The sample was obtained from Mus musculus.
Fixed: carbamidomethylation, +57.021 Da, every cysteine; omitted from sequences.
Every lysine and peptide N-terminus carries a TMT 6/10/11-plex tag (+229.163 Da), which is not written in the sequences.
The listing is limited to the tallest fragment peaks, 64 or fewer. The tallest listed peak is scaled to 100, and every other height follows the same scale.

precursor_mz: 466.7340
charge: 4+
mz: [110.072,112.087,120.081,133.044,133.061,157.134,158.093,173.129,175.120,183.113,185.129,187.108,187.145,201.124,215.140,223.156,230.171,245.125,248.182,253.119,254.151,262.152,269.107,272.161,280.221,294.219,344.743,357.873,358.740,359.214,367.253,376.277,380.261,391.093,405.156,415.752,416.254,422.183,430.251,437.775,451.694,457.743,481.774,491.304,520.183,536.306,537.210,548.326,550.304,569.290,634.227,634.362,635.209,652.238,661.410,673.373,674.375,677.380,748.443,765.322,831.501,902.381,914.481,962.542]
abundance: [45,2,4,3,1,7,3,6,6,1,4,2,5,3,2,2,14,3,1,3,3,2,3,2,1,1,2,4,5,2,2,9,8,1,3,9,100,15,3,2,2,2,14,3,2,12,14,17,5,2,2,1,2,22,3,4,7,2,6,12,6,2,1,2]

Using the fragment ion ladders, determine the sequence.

The precursor at m/z 466.7340, charge 4+, has a neutral mass of 1862.907 Da.

y series (read from the C-terminus; start 19.018, water plus a proton):
y1 175.120: +156.102 = R
y2 262.152: +87.032 = S
y3 422.183: +160.031 = C(+57.02)
y4 537.210: +115.027 = D
y5 652.238: +115.028 = D
y6 765.322: +113.084 = L/I
y7 902.381: +137.059 = H
From the last y ion to the whole peptide (MH+): 961.53 = a gap, not read here

Reading from the N-terminal end, the b series starts at a proton (1.007):
b ion 831.501: +830.494 = a gap, not read here
b ion 962.542: +131.041 = M

Result: {830.494}MHLDDCSR, incomplete where a mass is shown. L is written for L/I.

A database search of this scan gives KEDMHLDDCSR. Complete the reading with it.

830.494: [TMT6plex]-K[TMT6plex]ED, 830.490 by calculation
Total: 1862.902 Da calculated, 1862.907 Da from the precursor.

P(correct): 99%
Assigned peaks: 416.254 [b3++], 110.072 [Imm-H], 652.238 [y5], 422.183 [y3], 230.171 [whole tag], 537.210 [y4], 481.774 [b4++], 765.322 [y6], 831.501 [b3], 175.120 [y1], 550.304 [b5++], 358.740 [b2++], 133.044 [Imm-C(cam)], 269.107 [y4++], 158.093 [y1-NH3], 405.156 [y3-NH3], 245.125 [y2-NH3], 962.542 [b4], 262.152 [y2], 635.209 [y5-NH3], 902.381 [y7], 451.694 [y7++], 634.227 [y5-H2O], 112.087 [Imm-R-NH3], 520.183 [y4-NH3], 294.219 [b1++], 391.093 [int. DDC]